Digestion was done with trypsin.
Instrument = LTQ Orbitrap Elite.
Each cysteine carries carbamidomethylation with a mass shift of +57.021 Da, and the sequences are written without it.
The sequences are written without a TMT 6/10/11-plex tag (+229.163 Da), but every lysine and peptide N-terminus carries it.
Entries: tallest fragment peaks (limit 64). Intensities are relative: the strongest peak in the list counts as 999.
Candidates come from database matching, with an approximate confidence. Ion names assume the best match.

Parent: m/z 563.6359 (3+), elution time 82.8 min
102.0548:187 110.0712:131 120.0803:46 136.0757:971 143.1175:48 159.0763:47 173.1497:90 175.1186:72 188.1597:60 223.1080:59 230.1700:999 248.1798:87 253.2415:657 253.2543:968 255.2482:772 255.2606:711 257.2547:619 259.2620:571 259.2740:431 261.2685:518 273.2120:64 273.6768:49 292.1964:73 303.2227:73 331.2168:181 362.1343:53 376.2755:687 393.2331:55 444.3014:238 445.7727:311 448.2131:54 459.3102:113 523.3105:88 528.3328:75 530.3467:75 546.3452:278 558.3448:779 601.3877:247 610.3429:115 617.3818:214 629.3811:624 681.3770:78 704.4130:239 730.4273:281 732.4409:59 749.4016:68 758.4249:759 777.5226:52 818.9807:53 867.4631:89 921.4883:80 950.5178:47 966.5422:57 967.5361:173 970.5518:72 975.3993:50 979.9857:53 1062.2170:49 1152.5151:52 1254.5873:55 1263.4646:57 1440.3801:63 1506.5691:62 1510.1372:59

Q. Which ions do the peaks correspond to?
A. 376.2755 y1 +K | 523.3105 y2 +M[Oxidation] | 610.3429 y3 +S | 681.3770 y4 +A | 331.2168 b1 +T | 444.3014 b2 +I | 558.3448 b3 +N | 629.3811 b4 +A | 758.4249 b5 +E | 921.4883 b6 +Y | 459.3102 y2-CH4SO | 546.3452 y3-CH4SO | 617.3818 y4-CH4SO | 704.4130 y5-CH4SO | 303.2227 a1 | 530.3467 a3 | 601.3877 a4 | 730.4273 a5 | 102.0548 immonium E | 136.0757 immonium Y | 230.1700 intact tag

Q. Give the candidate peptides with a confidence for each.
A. TINAEYSASM[Oxidation]K [0.99]

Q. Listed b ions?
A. b1, b2, b3, b4, b5 and b6.